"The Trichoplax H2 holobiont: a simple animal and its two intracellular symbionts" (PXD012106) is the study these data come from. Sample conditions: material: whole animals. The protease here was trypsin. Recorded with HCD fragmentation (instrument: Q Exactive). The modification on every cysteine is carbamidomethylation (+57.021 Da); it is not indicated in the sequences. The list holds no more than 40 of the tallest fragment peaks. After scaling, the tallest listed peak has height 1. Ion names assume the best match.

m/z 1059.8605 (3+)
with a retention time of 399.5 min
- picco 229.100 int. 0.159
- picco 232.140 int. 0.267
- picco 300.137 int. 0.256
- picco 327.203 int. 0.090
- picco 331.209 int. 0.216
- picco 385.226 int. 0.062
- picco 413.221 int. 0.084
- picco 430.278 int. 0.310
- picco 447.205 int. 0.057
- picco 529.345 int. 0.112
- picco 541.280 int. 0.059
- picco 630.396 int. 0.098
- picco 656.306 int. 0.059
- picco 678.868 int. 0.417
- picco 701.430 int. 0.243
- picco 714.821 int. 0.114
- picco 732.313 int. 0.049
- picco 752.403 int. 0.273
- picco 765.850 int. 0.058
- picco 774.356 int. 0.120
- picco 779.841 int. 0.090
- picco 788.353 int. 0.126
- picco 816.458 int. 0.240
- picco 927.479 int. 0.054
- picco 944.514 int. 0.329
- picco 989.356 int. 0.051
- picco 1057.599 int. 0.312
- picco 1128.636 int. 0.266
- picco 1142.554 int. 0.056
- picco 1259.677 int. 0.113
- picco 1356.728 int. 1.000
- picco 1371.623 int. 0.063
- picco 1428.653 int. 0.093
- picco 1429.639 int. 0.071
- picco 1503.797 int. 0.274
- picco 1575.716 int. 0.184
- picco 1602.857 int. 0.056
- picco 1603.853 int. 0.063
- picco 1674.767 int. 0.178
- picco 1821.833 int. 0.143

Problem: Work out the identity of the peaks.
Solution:
232.140 y2 +GR
331.209 y3 +V
430.278 y4 +V
529.345 y5 +V
630.396 y6 +T
701.430 y7 +A
816.458 y8 +D
944.514 y9 +Q
1057.599 y10 +L
1128.636 y11 +A
1259.677 y12 +M
1356.728 y13 +P
678.868 y13(2+)
1503.797 y14 +F
752.403 y14(2+)
1602.857 y15 +V
327.203 b3 +VNL
1142.554 b10
1371.623 b12 +ND
714.821 b13(2+) +G
1575.716 b14 +F
788.353 b14(2+)
1674.767 b15 +V
1821.833 b16 +F
779.841 b14-17(2+)
229.100 int. PM
300.137 int. PMA
413.221 int. PMAL
447.205 int. FPMA
541.280 int. PMALQ
656.306 int. PMALQD
1603.853 y15 M+1

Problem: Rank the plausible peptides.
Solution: VNLIGEHTDYNDGFVFPMALQDATVVVGR
Reliability: confident, 99%